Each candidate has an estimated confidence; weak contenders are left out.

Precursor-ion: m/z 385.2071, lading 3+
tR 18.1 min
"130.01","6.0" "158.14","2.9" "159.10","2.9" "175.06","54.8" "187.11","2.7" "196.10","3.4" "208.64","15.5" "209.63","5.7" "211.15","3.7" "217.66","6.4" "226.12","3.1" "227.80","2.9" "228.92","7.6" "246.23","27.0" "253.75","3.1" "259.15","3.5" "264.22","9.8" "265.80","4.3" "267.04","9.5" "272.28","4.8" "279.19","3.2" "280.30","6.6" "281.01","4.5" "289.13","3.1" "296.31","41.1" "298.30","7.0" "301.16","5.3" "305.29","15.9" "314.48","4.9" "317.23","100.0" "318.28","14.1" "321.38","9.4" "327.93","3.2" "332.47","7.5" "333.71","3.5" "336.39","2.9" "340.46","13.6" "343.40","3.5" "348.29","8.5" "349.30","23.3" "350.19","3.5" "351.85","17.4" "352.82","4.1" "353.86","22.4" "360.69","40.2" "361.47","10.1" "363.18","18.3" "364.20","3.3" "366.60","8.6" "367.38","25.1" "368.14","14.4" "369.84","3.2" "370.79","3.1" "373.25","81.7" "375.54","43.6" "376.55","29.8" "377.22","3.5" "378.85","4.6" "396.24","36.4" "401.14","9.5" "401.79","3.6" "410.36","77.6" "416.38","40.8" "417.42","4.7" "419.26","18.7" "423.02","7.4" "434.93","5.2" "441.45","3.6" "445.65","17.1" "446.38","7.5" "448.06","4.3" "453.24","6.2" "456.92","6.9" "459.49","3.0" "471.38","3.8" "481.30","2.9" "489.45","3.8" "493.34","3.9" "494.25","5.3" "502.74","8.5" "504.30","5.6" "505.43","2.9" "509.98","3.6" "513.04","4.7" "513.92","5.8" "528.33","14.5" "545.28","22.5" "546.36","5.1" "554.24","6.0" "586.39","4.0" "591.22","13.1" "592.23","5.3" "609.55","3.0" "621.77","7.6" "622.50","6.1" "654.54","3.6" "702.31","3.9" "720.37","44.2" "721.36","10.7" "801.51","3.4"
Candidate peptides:
  ERPPEEVAAR (85%)
  KTSQSTSVSTK (10%)
Another sequence also explains some of the peaks.
PTMs: none
Molecular formula: C48H80N16O17
Monoisotopic mass: 1152.5887 Da
Backbone bonds with an ion: 5 of 9
Order not fixed by the main ion series: E1-E5
Assignments (top candidate): 175.06 y1 | 208.64 y4^2+ | 246.23 y2 | 264.22 y5-H2O^2+ | 296.31 b5-H2O^2+ | 305.29 b5^2+ | 317.23 y3 | 360.69 b6-H2O^2+ | 410.36 b7-H2O^2+ | 416.38 y4 | 417.42 y4 isotope | 419.26 b7^2+ | 528.33 y5-NH3 | 545.28 y5 | 546.36 y5 isotope

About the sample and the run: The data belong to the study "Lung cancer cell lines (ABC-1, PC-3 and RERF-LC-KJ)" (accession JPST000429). Source organism: Homo sapiens. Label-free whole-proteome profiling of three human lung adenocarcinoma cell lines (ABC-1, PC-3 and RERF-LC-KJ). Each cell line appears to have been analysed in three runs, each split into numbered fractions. Sample conditions: strain: RERF-LC-KJ; material: cells; health: lung adenocarcinoma. Enzymatic digestion was performed using trypsin. MS2 spectra: CID, acquired on LTQ Orbitrap. Fragment masses are of low resolution, good to about 0.5 m/z.